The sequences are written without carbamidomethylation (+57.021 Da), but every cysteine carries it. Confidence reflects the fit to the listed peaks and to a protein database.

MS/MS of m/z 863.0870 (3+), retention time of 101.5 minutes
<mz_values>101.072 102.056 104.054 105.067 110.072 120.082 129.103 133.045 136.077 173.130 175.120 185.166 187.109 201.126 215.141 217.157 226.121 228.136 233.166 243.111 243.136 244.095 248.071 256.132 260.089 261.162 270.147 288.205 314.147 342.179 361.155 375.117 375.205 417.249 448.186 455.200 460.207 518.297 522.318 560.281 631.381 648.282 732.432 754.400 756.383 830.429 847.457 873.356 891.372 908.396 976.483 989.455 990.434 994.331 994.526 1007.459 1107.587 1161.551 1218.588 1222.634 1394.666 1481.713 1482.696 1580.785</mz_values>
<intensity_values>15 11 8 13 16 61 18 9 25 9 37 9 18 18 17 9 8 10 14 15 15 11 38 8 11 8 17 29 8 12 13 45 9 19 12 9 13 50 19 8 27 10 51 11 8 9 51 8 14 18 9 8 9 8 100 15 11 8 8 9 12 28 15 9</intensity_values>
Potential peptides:
1. SCLSFANQVVSGDDIFDTLTEIR | 99%
Mods: only the fixed ones | Formula: C111H175N29O40S | Cleavages seen: 16 of 22 | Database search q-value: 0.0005 | Stretches of unproven order: S1-C2, F5-Q8, G12-D13, D14-I15
Fragment assignments:
| m/z | ion |
|---|---|
| 175.120 | y(1) +R |
| 288.205 | y(2) +I |
| 417.249 | y(3) +E |
| 518.297 | y(4) +T |
| 631.381 | y(5) +L |
| 732.432 | y(6) +T |
| 847.457 | y(7) +D |
| 994.526 | y(8) +F |
| 1222.634 | y(10) +DI |
| 1394.666 | y(12) +GD |
| 1481.713 | y(13) +S |
| 1580.785 | y(14) +V |
| 248.071 | b(2) +SC |
| 361.155 | b(3) +L |
| 448.186 | b(4) +S |
| 908.396 | b(8) |
| 1007.459 | b(9) +V |
| 830.429 | y(7)-NH3 |
| 648.282 | b(6)-H2O |
| 891.372 | b(8)-NH3 |
| 989.455 | b(9)-H2O |
| 990.434 | b(9)-NH3 |
| 173.130 | int LS-CO |
| 187.109 | int VS |
| 201.126 | int LS |
| 215.141 | int TL |
| 228.136 | int QV |
| 233.166 | int IF-CO |
| 243.111 | int NQ |
| 243.136 | int EI |
| 260.089 | int SGD |
| 261.162 | int IF |
| 314.147 | int ANQ |
| 342.179 | int NQV |
| 375.117 | int SGDD |
| 101.072 | immonium Q |
| 102.056 | immonium E |
| 120.082 | immonium F |
| 133.045 | immonium C(cam) |

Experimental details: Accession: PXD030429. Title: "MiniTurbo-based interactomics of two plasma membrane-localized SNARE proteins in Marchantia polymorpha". Taxon: Marchantia polymorpha. The study sets up miniTurbo-based proximity biotin labelling in the liverwort Marchantia polymorpha, using the plasma membrane SNARE proteins MpSYP12A and MpSYP13B as baits. Streptavidin pulldowns are compared with a Myc co-immunoprecipitation approach to identify candidate interactors of each SNARE. Digestion was done with trypsin. Fragmentation was carried out by HCD, with Q Exactive as the instrument.